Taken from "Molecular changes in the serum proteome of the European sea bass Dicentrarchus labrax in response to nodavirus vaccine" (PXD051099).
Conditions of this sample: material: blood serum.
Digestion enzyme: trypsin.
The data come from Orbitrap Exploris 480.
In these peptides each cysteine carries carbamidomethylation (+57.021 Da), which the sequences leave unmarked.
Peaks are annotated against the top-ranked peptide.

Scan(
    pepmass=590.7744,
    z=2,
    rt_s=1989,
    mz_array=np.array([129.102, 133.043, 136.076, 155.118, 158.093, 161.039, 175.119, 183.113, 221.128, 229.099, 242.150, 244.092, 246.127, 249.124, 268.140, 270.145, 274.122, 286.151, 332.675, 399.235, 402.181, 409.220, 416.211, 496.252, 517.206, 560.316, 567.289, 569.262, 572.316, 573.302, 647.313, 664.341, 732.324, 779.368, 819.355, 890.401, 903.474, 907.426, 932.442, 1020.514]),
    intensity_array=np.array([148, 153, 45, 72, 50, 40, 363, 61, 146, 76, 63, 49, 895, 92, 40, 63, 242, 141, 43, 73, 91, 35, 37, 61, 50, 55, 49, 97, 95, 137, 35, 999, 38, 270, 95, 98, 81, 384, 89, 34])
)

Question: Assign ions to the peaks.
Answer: 133.043 = a1, 136.076 = Imm-Y, 158.093 = y1-NH3, 175.119 = y1, 242.150 = internal-LQ, 244.092 = internal-QD, 246.127 = a2, 274.122 = b2, 332.675 = y6^2, 402.181 = b3, 409.220 = y3, 496.252 = y4, 517.206 = b4, 567.289 = y5, 647.313 = y6-NH3, 664.341 = y6, 779.368 = y7, 890.401 = y8-NH3, 907.426 = y8, 1020.514 = y9

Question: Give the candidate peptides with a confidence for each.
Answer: {"CLQDPASAYR": 0.99}

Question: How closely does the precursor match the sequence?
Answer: Theoretical m/z = 590.7744, thus error = 0.0 ppm.

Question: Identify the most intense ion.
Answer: The signal at m/z 664.341 corresponds to y6, namely the last 6 residues (PASAYR), charge 1+.

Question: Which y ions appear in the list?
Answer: y1, y3, y4, y5, y6, y7, y8 and y9.

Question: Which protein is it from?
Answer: Cholesteryl ester transfer protein (cetp, A0A8P4K1R6), residues 25 to 34.